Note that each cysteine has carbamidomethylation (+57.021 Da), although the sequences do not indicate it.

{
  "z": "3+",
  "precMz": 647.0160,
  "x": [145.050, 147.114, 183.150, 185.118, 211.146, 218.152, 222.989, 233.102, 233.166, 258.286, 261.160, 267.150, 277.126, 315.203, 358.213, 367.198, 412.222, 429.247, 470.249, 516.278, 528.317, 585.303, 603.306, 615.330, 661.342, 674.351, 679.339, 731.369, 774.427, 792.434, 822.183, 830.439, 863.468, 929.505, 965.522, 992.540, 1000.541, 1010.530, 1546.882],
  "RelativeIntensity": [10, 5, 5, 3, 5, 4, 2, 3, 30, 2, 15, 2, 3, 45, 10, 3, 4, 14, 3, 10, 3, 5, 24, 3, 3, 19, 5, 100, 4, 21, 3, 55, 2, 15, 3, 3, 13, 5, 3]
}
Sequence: IFFSSPLFAVVGASSNPAK (secure, 99%)
Modifications: none | Elemental formula: C92H139N21O25 | Mass error: +0.6 ppm | Explained intensity: 90% | Bonds covered: 14 of 18 | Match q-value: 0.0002 | Organism: Verticillium dahliae | Order not shown by the fragments: I1-F2, F3-P6
Fragment assignments: 147.11 (y1); 183.15 (PL-CO internal); 211.15 (PL internal); 218.15 (y2); 233.17 (a2); 261.16 (b2); 315.20 (y3); 358.21 (PLF internal); 412.22 (y4-NH3); 429.25 (y4); 516.28 (y5); 528.32 (PLFAV internal); 585.30 (y6-H2O); 603.31 (y6); 661.34 (b6-H2O); 674.35 (y7); 679.34 (b6); 731.37 (y8); 774.43 (b7-H2O); 792.43 (b7); 830.44 (y9); 929.51 (y10); 992.54 (b9-H2O); 1000.54 (y11); 1010.53 (b9)

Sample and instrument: The sample comes from Verticillium dahliae JR2. Sample conditions: strain: JR2; material: mycelium; medium: potato dextrose medium; time: 72 h growth; extract: GFP-Trap affinity pull-down. Proteolysis was carried out with trypsin. Run on Q Exactive HF. Fragment peaks have been charge-reduced to 1+ wherever their charge could be determined.